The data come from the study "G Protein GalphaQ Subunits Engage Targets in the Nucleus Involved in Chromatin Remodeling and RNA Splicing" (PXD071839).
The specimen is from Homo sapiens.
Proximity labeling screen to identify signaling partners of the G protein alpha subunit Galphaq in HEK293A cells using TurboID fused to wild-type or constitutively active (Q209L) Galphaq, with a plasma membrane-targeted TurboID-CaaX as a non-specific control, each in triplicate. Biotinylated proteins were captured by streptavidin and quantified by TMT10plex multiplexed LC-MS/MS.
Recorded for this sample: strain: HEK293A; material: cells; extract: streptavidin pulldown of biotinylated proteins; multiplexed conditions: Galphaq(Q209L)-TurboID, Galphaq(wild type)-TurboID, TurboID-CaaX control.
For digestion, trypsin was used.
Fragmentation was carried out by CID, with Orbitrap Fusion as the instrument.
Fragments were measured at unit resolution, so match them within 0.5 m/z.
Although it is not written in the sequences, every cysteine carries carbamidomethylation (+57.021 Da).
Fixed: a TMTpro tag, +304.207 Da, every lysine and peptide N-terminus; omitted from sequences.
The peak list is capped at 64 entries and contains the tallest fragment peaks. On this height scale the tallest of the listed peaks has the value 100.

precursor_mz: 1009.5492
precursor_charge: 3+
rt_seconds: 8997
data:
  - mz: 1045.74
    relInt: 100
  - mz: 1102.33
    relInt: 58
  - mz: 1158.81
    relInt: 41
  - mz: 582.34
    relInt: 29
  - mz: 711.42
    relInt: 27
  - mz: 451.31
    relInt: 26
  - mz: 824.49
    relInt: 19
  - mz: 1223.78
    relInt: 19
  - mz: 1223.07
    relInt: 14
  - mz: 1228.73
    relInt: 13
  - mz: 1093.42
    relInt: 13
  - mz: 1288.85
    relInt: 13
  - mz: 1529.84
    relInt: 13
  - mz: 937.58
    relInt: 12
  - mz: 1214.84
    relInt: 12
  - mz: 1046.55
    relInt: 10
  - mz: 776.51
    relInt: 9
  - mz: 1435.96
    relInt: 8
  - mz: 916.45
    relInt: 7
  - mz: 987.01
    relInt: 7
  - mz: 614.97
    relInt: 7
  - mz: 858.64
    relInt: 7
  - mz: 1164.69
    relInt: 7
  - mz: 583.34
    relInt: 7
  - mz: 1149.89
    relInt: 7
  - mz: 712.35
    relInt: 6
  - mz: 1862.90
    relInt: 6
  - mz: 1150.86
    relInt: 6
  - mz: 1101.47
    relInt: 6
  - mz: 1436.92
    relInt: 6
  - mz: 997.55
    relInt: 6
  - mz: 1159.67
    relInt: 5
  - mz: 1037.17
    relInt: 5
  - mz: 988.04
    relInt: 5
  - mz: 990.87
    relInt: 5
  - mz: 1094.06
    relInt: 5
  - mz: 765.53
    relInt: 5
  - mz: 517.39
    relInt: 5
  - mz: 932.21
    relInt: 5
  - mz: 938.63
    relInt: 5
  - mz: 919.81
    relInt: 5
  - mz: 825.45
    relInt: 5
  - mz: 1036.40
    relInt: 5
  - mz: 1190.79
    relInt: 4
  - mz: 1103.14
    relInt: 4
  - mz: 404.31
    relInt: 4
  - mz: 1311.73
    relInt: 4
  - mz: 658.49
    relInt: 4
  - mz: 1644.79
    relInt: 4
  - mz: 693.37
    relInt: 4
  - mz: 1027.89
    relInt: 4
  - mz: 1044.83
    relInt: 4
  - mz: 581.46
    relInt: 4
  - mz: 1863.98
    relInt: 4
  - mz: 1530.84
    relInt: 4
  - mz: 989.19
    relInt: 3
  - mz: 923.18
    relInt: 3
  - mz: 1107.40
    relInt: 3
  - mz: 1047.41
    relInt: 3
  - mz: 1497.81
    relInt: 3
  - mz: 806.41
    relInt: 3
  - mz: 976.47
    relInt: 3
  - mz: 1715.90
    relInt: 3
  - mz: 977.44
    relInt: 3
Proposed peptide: VLSGDPQNLSDVDAFNLLLEMK 0.99
Modifications: only the fixed ones
Intensity explained: 73%
Cleavages seen: 13 of 21
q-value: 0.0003
Species: Homo sapiens
Annotation: 451.31 [y1] | 582.34 [y2] | 711.42 [y3] | 824.49 [y4] | 937.58 [y5] | 1164.69 [y7] | 1311.73 [y8] | 1497.81 [y10] | 404.31 [b1] | 517.39 [b2] | 776.51 [b5] | 1228.73 [b9] | 1529.84 [b12] | 765.53 [b12^2] | 1644.79 [b13] | 1715.90 [b14] | 858.64 [b14^2] | 1862.90 [b15] | 932.21 [b15^2] | 1045.74 [b17^2] | 1102.33 [b18^2] | 1158.81 [b19^2] | 1223.07 [b20^2] | 1288.85 [b21^2] | 693.37 [y3-18] | 806.41 [y4-18] | 1093.42 [b18-18^2] | 583.34 [y2 isotope] | 712.35 [y3 isotope] | 825.45 [y4 isotope] | 938.63 [y5 isotope] | 1530.84 [b12 isotope] | 1863.98 [b15 isotope]